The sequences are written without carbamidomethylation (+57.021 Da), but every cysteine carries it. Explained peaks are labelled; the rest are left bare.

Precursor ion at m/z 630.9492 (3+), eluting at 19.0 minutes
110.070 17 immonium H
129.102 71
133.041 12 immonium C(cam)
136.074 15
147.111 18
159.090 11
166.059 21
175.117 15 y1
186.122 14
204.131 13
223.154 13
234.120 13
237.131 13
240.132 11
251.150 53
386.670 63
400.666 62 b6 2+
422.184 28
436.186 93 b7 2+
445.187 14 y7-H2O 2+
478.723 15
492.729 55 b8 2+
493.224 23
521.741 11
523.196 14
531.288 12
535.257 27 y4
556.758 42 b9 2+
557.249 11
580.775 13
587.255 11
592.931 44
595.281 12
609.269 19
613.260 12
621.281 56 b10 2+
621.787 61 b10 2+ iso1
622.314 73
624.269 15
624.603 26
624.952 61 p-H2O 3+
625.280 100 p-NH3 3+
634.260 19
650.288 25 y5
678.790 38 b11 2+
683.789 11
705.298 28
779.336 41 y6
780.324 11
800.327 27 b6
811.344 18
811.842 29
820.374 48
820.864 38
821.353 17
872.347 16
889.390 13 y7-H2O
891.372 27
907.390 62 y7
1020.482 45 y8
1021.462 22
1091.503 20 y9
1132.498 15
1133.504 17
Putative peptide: MSRQCHALQEDMQTR (secure)
Formula: C73H123N27O26S3
Precursor mass error: -2.0 ppm
Explained intensity: 47%
Backbone bonds with an ion: 7 of 14
Neutral mass: 1889.826 Da
Residues whose order the peaks leave open: M1-H6, M12-T14

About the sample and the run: Acquired with HCD fragmentation. Sample: chemically synthesised peptides.